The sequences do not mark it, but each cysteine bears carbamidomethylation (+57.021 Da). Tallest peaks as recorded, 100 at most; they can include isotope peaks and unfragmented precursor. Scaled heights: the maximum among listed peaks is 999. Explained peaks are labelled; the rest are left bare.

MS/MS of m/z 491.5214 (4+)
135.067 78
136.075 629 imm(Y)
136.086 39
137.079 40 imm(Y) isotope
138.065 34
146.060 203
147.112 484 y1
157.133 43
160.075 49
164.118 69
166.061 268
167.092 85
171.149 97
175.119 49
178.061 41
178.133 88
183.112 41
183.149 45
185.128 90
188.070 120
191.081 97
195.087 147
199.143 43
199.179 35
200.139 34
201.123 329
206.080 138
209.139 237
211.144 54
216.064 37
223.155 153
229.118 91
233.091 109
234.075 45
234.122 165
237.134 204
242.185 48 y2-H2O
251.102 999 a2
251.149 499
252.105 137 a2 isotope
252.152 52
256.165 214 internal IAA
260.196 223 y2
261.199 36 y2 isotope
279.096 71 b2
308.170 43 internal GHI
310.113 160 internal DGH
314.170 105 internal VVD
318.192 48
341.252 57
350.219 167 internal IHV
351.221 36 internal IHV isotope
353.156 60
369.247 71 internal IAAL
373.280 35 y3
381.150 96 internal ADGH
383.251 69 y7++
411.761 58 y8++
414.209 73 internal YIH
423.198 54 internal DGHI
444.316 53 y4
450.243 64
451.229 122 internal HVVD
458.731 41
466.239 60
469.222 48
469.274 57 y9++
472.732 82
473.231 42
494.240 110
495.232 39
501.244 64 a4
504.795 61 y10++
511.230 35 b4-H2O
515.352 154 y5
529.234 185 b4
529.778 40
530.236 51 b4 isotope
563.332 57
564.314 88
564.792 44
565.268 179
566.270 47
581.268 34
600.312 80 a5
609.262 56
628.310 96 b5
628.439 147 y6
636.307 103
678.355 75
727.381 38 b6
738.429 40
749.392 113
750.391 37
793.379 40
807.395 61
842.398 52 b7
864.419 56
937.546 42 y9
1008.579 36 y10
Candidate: DYIHVVDLADGHIAALLK
Reliability: 0.99
Next best: nothing close
PTMs: none | Elemental formula: C90H143N23O26 | Calculated monoisotopic mass: 1962.0575 Da | Precursor mass error: -0.5 ppm | Residues whose order the peaks leave open: D1-Y2, I3-H4

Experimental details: The proteins had been digested by trypsin. These are HCD spectra.